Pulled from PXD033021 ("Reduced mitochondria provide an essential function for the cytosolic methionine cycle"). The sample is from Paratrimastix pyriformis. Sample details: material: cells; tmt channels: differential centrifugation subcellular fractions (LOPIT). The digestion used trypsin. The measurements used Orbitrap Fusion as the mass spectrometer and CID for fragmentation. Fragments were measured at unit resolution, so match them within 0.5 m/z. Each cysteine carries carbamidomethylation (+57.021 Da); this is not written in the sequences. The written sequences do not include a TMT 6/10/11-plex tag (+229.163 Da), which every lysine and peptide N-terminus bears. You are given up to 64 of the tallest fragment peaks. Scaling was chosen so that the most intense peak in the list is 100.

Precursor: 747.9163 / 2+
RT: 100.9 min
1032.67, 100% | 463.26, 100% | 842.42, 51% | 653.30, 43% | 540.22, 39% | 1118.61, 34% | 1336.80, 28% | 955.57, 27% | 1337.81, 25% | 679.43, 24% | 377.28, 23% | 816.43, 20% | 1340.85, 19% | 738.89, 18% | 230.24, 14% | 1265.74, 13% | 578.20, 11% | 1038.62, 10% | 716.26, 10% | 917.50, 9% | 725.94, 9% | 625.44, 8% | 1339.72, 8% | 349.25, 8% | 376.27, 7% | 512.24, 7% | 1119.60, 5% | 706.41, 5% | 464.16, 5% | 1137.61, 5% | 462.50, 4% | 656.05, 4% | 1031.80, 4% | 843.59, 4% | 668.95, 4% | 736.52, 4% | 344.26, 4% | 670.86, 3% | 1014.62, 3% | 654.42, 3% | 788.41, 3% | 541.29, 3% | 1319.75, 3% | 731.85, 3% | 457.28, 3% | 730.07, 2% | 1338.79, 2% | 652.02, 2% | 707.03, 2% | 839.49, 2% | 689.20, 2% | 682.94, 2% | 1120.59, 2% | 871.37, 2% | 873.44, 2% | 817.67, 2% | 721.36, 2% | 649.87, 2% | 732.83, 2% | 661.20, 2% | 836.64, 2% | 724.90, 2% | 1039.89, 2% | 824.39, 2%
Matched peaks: y(1) +K 376.27, y(2) +S 463.26, y(3) +D 578.20, y(4) +T 679.43, y(5) +Y 842.42, y(6) +I 955.57, y(7) +Y 1118.61, b(1) +F 377.28, b(2) +Y 540.22, b(3) +I 653.30, b(4) +Y 816.43, b(5) +T 917.50, b(6) +D 1032.67, y(5)-H2O 824.39, b(6)-H2O 1014.62, a(1) 349.25, a(2) 512.24, a(3) 625.44, a(4) 788.41, precursor-H2O^2 738.89, y(2) M+1 464.16, b(2) M+1 541.29, b(3) M+1 654.42, y(5) M+1 843.59
Best hit: FYIYTDSK
ID confidence: 0.99
Modifications: only the fixed ones
Error: +0.6 ppm
Bonds covered: 7 of 7
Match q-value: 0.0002
From protein: GDP-Man:Man(3)GlcNAc(2)-PP-Dol alpha-1,2-mannosyltransferase (PAPYR_5396, A0ABQ8UI24)
Species: Paratrimastix pyriformis
Order not shown by the fragments: none